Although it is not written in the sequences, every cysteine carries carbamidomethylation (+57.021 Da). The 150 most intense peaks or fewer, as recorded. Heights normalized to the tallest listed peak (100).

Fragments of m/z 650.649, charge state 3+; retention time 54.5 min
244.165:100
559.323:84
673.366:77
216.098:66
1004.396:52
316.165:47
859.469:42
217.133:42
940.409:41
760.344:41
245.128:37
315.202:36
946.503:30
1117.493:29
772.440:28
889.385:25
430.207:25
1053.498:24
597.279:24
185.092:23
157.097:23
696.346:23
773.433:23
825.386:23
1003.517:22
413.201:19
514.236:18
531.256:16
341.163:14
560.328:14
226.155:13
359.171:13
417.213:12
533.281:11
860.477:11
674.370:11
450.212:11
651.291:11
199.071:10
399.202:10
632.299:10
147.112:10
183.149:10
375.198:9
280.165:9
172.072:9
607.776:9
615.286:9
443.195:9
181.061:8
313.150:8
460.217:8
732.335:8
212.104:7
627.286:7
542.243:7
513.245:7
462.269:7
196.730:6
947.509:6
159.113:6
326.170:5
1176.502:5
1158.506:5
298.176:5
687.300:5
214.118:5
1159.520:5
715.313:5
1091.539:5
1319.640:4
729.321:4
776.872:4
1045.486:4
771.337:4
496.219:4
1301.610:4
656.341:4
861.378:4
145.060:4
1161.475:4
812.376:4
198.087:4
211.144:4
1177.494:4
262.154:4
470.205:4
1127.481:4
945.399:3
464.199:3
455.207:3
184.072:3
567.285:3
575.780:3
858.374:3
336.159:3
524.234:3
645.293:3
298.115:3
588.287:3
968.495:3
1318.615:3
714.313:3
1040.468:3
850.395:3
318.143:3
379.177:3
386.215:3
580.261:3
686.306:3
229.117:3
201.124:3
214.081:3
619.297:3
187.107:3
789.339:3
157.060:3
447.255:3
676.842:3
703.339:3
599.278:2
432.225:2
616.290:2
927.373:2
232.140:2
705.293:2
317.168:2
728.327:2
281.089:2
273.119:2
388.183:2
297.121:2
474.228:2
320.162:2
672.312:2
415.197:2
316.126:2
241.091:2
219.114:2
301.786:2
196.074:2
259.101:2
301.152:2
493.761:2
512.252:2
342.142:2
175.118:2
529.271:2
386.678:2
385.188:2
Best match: TNPFATGGGGSGSSVNPFAPK
Reliability: secure, 99%
Formula: C85H128N24O29
Theoretical neutral mass: 1948.9279 Da
Bonds covered: 15 of 20
Peaks accounted for: 145.060 int GS, 147.112 y1, 159.113 int SV-CO, 172.072 int GGG, 187.107 int SV, 198.087 b2-H2O, 199.071 b2-NH3, 212.104 int NP, 214.118 int VN, 216.098 b2, 217.133 int PF-CO, 219.114 int FA, 226.155 y2-H2O, 244.165 y2, 245.128 int PF, 259.101 int GGGS, 273.119 int TGGG, 280.165 y5^2, 298.176 y3-NH3, 301.152 int SVN, 313.150 b3, 315.202 y3, 316.165 int PFA, 317.168 int PFA 13C, 320.162 int FAT, 359.171 int NPF, 388.183 int SSVN, 417.213 int PFAT, 430.207 int NPFA, 432.225 a4, 443.195 b4-NH3, 460.217 b4, 462.269 y4, 513.245 b5-H2O, 514.236 b5-NH3, 531.256 b5, 559.323 y5, 560.328 y5 13C, 632.299 b6, 656.341 y6-NH3, 673.366 y6, 674.370 y6 13C, 728.327 b8-H2O, 729.321 b8-NH3, 772.440 y7, 859.469 y8, 860.477 y8 13C, 946.503 y9, 947.509 y9 13C, 1003.517 y10, 1161.475 b14-NH3, 1301.610 y15-NH3

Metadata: The sample was taken from Sordaria macrospora. Cleaved with trypsin.